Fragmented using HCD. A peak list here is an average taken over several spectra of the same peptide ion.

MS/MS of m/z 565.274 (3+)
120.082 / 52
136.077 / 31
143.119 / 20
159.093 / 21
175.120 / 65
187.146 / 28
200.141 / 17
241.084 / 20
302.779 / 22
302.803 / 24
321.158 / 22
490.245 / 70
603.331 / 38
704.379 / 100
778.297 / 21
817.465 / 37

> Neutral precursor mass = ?
(m/z − 1.00728) × 3 = 1692.800 Da.

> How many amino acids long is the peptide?
Residues: 13.

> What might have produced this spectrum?
QEDFEEVITLWER
Confidence: secure

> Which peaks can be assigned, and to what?
120.08 [F immonium]; 159.09 [W immonium]; 175.12 [y1]; 241.08 [b2-NH3]; 490.25 [y3]; 603.33 [y4]; 704.38 [y5]; 778.30 [b6]; 817.47 [y6]

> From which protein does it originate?
Acetyltransferase YpeA (ypeA, P76539), residues 8 to 20.